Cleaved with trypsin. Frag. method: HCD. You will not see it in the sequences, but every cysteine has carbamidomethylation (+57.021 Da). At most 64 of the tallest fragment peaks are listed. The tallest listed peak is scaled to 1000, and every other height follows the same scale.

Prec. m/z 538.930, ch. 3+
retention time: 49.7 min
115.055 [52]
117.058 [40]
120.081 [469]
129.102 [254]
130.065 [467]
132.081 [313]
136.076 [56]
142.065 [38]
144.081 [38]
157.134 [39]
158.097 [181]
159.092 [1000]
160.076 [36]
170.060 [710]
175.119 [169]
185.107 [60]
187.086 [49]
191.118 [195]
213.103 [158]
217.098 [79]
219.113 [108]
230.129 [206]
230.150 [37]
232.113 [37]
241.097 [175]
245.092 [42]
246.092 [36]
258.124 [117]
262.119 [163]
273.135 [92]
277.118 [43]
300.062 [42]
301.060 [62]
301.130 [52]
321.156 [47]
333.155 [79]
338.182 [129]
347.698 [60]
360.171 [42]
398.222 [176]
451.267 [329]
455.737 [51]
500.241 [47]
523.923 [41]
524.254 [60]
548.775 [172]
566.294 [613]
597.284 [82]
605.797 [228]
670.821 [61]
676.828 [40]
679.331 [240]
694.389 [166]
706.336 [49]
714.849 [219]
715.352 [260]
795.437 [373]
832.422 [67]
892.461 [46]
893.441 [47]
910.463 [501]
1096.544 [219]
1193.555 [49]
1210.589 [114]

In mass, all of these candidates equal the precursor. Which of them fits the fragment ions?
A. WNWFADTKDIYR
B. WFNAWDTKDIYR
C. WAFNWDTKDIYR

C; WAFNWDTKDIYR.

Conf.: 99%
Peak assignments:
| m/z | ion |
|---|---|
| 175.119 | y1 |
| 338.182 | y2 |
| 451.267 | y3 |
| 566.294 | y4 |
| 694.389 | y5 |
| 347.698 | y5^2+ |
| 795.437 | y6 |
| 398.222 | y6^2+ |
| 910.463 | y7 |
| 455.737 | y7^2+ |
| 1096.544 | y8 |
| 548.775 | y8^2+ |
| 1210.589 | y9 |
| 605.797 | y9^2+ |
| 679.331 | y10^2+ |
| 714.849 | y11^2+ |
| 258.124 | b2 |
| 321.156 | y2-NH3 |
| 892.461 | y7-H2O |
| 893.441 | y7-NH3 |
| 1193.555 | y9-NH3 |
| 597.284 | y9-NH3^2+ |
| 670.821 | y10-NH3^2+ |
| 706.336 | y11-NH3^2+ |
| 230.129 | a2 |
| 191.118 | int(AF-CO) |
| 219.113 | int(AF) |
| 230.150 | int(TK) |
| 262.119 | int(FN) |
| 273.135 | int(NW-CO) |
| 301.130 | int(NW) |
| 333.155 | int(AFN) |
| 120.081 | imm. F |
| 136.076 | imm. Y |
| 159.092 | imm. W |
| 715.352 | y11^2+ isotope |